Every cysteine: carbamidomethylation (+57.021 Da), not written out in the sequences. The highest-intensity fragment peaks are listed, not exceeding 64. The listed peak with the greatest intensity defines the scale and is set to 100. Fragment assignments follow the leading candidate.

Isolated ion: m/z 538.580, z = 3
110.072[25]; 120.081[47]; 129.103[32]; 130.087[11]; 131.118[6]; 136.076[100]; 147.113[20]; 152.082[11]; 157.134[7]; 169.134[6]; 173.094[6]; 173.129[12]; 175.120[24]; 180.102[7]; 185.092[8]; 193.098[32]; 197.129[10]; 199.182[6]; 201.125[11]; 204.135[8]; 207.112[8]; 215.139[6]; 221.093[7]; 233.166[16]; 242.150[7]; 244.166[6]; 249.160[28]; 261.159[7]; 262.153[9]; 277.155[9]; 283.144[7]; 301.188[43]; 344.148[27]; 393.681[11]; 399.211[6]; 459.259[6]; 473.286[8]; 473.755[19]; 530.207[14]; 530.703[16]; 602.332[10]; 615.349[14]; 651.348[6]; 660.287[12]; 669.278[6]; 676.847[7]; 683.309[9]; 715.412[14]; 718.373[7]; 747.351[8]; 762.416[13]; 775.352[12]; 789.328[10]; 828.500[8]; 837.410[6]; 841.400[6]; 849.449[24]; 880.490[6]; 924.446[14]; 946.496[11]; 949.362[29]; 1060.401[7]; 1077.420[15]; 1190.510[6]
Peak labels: 175.120 (y1); 262.153 (y2); 399.211 (y3); 660.287 (y5); 789.328 (y6); 949.362 (y7); 1077.420 (y8); 1190.510 (y9); 669.278 (y10 2+); 277.155 (b2); 1060.401 (y8-NH3); 530.207 (y8-H2O 2+); 530.703 (y8-NH3 2+); 249.160 (a2); 233.166 (internal FL-CO); 242.150 (internal LQ); 261.159 (internal FL); 110.072 (immonium H); 120.081 (immonium F); 136.076 (immonium Y)
Sequence: LYFLQCETCHSR
Confidence: very strong, 99%
Modified residues: only the fixed ones | Elemental formula: C69H104N20O21S2 | Theoretical neutral mass: 1612.7126 Da | Bond coverage: 9 of 11 | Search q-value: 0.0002 | Order not fixed by the main ion series: L1-Y2, T8-C9

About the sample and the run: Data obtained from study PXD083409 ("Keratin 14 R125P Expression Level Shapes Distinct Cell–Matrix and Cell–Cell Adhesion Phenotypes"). Origin (species): Homo sapiens. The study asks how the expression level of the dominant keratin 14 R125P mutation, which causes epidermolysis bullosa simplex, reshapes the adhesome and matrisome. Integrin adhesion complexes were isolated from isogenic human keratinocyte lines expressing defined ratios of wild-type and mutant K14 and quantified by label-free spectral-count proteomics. Cells grown 72 h, crosslinked with DTBP, lysed in RIPA, cell bodies washed off, adhesion complexes scraped, acetone-precipitated, in-gel trypsin digested; nanoLC-MS/MS (UltiMate 3000, Q Exactive HF, 60 min gradient), Mascot/Scaffold spectral counting. The sample: material: integrin adhesion complexes from keratinocytes; time: 72 h culture; extract: DTBP-crosslinked integrin adhesion complex isolation, in-gel trypsin digestion. Proteins were proteolysed with trypsin. Acquisition was done on Q Exactive HF.